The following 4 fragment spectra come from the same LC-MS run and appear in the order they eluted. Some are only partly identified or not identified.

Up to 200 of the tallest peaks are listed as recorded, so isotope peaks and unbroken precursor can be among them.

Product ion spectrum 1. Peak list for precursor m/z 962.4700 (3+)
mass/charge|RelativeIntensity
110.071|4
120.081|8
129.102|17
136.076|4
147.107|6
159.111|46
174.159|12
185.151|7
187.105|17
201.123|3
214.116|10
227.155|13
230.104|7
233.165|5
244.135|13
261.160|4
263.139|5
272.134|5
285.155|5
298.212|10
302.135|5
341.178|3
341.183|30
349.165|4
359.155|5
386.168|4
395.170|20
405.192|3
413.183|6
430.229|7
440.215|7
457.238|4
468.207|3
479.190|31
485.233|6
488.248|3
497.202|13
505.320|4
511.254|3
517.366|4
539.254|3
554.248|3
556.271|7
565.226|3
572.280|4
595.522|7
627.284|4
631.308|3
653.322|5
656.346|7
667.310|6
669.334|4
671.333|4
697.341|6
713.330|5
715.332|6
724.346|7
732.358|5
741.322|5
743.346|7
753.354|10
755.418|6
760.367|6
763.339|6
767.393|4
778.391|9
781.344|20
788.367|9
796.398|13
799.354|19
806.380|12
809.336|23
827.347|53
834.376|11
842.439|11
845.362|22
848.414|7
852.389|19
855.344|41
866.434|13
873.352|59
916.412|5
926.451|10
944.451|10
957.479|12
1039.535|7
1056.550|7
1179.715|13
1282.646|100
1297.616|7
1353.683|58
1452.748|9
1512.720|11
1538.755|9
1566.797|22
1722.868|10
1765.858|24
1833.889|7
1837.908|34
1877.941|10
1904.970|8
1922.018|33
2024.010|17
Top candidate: N(+0.98)RSM(+15.99)KPMSVDGVNVAPEVDSVLQHMK [fairly high]
Assigned peaks:
656.346 → y5
755.418 → y6
842.439 → y7
957.479 → y8
1056.550 → y9
1282.646 → y11
1353.683 → y12
1452.748 → y13
1566.797 → y14
1722.868 → y16
1837.908 → y17
2024.010 → y19
272.134 → b2
129.102 → y1-H2O
1039.535 → y9-NH3
713.330 → b6-H2O
845.362 → b7-NH3
1765.858 → b17-CH4SO
244.135 → a2
285.155 → internal NVA
302.135 → internal SVD
359.155 → internal SVDG
386.168 → internal DGVN
110.071 → imm H

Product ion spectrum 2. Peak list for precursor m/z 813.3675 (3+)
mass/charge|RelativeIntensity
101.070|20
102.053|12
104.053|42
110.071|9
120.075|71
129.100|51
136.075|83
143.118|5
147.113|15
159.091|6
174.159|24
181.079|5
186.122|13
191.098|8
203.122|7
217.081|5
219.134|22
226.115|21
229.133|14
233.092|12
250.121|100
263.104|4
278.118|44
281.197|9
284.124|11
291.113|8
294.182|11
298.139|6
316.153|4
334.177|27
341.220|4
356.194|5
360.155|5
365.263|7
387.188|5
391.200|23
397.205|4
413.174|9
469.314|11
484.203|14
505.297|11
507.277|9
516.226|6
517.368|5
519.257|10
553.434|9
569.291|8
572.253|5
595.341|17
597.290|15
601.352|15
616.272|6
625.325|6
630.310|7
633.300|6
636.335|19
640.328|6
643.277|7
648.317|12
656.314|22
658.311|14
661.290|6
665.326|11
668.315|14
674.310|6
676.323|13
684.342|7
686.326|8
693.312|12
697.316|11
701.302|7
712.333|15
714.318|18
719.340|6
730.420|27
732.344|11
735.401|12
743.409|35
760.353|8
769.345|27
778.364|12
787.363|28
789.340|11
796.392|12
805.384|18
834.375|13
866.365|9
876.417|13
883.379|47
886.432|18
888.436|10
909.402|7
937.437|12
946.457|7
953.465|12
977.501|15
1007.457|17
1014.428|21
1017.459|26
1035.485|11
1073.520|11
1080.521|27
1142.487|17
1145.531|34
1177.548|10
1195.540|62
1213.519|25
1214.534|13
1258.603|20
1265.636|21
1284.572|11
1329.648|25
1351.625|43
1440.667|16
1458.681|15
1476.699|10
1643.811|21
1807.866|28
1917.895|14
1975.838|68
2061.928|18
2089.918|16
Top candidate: APEGELGDNMQAAFDEGKDLMVT [high]
Assigned peaks:
219.134 → y2
1007.457 → y9
778.364 → y14++
298.139 → b3
484.203 → b5
597.290 → b6
769.345 → b8
883.379 → b9
1014.428 → b10
1142.487 → b11
1213.519 → b12
1284.572 → b13
1975.838 → b19
866.365 → b9-NH3
569.291 → a6
101.070 → imm Q
104.053 → imm M

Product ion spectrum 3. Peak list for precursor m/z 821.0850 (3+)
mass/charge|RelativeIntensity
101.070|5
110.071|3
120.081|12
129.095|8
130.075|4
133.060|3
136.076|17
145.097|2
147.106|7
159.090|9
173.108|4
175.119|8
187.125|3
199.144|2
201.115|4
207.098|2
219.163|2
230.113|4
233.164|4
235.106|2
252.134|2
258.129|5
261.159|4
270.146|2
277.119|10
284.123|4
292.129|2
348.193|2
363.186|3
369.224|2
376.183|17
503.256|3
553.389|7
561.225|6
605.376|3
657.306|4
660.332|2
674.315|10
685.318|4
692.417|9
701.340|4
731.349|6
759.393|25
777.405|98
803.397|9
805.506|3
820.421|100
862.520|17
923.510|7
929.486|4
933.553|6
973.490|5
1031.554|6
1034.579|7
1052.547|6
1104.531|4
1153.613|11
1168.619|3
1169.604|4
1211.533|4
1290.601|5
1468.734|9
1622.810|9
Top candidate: KLETDITQIQGEMEDILQEAR isolated at M+1 [low]; or KLETDITQIQGEMEDIIQEAR isolated at M+1 [low]
Assigned peaks, taking the likeliest candidate:
175.119 → y1
503.256 → y4
252.134 → y4++
973.490 → y8
1104.531 → y9
1290.601 → y11
929.486 → b8
1153.613 → b10-NH3
101.070 → imm Q

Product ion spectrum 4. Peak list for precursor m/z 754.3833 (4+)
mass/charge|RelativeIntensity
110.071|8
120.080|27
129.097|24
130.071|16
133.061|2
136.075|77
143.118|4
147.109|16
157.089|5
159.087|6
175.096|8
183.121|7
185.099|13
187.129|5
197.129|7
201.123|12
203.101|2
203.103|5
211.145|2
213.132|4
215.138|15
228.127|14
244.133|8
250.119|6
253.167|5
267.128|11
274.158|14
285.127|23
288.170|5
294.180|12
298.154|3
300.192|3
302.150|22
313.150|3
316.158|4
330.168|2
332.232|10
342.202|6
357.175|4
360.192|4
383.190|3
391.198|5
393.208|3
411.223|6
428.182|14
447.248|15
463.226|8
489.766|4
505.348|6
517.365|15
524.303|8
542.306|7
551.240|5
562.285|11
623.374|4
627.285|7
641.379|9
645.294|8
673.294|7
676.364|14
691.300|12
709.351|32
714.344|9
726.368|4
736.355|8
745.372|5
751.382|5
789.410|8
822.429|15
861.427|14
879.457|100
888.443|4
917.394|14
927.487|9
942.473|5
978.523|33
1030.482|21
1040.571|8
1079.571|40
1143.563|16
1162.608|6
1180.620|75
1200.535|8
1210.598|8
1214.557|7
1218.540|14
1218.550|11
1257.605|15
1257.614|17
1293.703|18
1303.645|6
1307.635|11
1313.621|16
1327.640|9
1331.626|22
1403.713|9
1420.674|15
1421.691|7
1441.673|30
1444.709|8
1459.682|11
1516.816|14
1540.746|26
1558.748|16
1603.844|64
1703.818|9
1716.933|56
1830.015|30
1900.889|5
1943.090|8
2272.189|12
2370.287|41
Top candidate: VW(+15.99)LSFTHDTDILNYLTTVGLFDDGKK [medium]
Assigned peaks:
332.232 → y3
562.285 → y5
709.351 → y6
822.429 → y7
879.457 → y8
978.523 → y9
489.766 → y9++
1079.571 → y10
1180.620 → y11
1293.703 → y12
789.410 → y21+++
302.150 → b2
1218.540 → b10
1331.626 → b11
1444.709 → b12
1558.748 → b13
1162.608 → y11-H2O
1200.535 → b10-H2O
1313.621 → b11-H2O
1540.746 → b13-H2O
1703.818 → b14-H2O
274.158 → a2
197.129 → internal LT-H2O
201.123 → internal LS
203.103 → internal TT
215.138 → internal LT
330.168 → internal TDI
342.202 → internal DIL
391.198 → internal LNY
110.071 → imm H
120.080 → imm F
136.075 → imm Y

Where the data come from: Proteolysis was carried out with trypsin.